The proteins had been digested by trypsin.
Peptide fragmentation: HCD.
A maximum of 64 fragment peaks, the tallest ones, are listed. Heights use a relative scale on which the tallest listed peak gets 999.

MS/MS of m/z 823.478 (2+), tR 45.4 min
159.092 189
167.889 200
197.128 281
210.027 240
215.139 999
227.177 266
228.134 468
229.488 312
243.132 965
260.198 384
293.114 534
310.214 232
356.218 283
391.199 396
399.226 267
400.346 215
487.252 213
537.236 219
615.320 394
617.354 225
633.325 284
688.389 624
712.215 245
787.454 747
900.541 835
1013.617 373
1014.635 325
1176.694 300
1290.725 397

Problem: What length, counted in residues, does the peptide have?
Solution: 14 residues.

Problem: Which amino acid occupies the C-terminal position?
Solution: K, lysine.

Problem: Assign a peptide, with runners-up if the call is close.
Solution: ELLNYLLVADIEIK
ID confidence: firm

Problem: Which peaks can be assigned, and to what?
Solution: 260.198: y2 | 617.354: y5 | 688.389: y6 | 787.454: y7 | 900.541: y8 | 1013.617: y9 | 1176.694: y10 | 1290.725: y11 | 243.132: b2 | 356.218: b3 | 633.325: b5 | 615.320: b5-H2O | 215.139: a2 | 227.177: internal-LL | 228.134: internal-LN | 391.199: internal-LNY | 399.226: internal-LVAD

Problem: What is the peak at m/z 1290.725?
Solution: At m/z 1290.725: y11, corresponding to the last 11 residues (NYLLVADIEIK), charge 1+.

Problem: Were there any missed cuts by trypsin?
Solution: Missed cleavages: none.

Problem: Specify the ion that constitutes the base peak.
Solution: m/z 215.139 corresponds to a2, i.e. the first 2 residues (EL), charge 1+, minus CO.